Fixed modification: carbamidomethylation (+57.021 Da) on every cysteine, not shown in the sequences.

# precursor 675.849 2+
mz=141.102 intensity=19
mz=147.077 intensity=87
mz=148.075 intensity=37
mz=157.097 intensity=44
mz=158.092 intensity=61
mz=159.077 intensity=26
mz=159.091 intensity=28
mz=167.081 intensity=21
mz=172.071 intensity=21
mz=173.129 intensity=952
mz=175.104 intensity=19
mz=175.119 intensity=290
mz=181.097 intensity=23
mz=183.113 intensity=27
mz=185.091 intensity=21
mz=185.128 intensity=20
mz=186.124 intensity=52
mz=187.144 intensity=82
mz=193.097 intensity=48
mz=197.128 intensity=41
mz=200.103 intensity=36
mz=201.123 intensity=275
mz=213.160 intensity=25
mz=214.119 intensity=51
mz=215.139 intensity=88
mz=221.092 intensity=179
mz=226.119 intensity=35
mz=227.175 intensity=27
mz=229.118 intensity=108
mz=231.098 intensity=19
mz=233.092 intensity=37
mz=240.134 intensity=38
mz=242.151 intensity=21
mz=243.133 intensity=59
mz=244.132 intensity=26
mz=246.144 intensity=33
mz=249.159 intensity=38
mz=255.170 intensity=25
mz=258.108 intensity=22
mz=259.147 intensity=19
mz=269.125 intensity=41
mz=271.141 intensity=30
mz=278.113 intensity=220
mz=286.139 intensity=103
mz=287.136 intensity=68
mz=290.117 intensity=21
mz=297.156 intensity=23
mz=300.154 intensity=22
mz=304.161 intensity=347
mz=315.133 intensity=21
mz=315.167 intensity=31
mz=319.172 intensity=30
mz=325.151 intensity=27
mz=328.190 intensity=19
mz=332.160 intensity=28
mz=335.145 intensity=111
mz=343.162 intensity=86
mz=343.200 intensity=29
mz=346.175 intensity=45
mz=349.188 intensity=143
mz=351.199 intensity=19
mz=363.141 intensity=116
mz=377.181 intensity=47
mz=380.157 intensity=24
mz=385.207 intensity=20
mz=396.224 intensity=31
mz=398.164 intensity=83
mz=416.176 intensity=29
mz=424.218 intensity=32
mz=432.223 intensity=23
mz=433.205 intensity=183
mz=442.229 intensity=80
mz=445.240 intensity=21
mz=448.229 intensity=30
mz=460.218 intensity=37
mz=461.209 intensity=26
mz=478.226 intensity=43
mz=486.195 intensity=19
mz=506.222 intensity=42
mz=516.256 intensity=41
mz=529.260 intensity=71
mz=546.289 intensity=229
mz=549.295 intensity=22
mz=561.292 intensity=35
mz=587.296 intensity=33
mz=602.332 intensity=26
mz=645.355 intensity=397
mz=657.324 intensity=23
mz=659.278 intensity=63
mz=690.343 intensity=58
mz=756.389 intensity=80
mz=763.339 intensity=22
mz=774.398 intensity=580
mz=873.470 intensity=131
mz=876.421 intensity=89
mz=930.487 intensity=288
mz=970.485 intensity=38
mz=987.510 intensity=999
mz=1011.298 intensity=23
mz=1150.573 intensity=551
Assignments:
y1	175.119
y2	304.161
y3	433.205
y4	546.289
y5	645.355
y6	774.398
y7	873.470
y8	930.487
y9	987.510
y10	1150.573
b2	201.123
b5	478.226
y1-NH3	158.092
y2-NH3	287.136
y3-NH3	416.176
y4-NH3	529.260
y6-H2O	756.389
y9-NH3	970.485
b2-H2O	183.113
b3-H2O	346.175
b5-H2O	460.218
a2	173.129
int(GV)	157.097
int(YG-CO)	193.097
int(VI)	213.160
int(GGV)	214.119
int(IE-CO)	215.139
int(YG)	221.092
int(VE)	229.118
int(IE)	243.133
int(YGG)	278.113
int(GVE)	286.139
int(GGVE)	343.162
int(YGGV)	377.181
int(GVEV)	385.207
Peptide call: SLYGGVEVIEER, probability 0.99
Explained intensity: 74%; Backbone bonds with an ion: 10 of 11; Organism: Madurella mycetomatis; Precursor neutral mass: 1349.683 Da

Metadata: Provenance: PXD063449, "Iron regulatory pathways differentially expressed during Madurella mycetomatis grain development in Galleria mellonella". The sample was taken from Madurella mycetomatis. Conditions of this sample: strain: MM55; material: mycelia; treatment: iron limitation; time: 7 days; medium: iron-deplete yeast nitrogen base with glucose and glutamine, pH 6.5; extract: SDS lysate, FASP tryptic digest. Digestion enzyme: trypsin. Fragment spectra were generated by HCD and measured on Q Exactive.